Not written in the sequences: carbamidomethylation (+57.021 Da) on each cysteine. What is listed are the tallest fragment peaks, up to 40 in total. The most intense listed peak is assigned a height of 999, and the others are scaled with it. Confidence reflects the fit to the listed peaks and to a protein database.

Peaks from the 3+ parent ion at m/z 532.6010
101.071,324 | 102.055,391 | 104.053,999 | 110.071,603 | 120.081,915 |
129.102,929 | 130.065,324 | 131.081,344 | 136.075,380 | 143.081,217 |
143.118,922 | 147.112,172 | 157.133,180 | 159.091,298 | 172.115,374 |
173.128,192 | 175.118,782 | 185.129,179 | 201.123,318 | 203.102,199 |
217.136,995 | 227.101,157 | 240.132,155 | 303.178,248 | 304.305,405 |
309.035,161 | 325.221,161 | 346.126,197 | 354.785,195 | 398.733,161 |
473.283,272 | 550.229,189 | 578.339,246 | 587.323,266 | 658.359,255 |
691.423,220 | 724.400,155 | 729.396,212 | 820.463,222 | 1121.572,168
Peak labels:
175.118,y1
303.178,y2
578.339,y4
691.423,y5
820.463,y6
1121.572,y8
217.136,a2
346.126,int. TED
101.071,imm Q
102.055,imm E
104.053,imm M
120.081,imm F
159.091,imm W
Leading candidate: MLTEDWELFKQR [99%]
Precursor mass error: -0.1 ppm | Cleavages seen: 6 of 11 | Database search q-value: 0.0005 | Protein: Protein FAM193A (FAM193A, P78312) | Protein's organism: Homo sapiens | Measured neutral mass: 1594.781 Da | Stretches of unproven order: M1-E4, D5-W6, F9-K10

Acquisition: organism=Homo sapiens. The sample: strain: HEK293T; material: cells, streptavidin pull-down of biotinylated proteins; treatment: biotin; dose: 500 µM biotin; time: 3 h biotin labelling; medium: DMEM with 10% fetal bovine serum. The digestion used trypsin. Fragment spectra were generated by HCD and measured on LTQ Orbitrap Velos.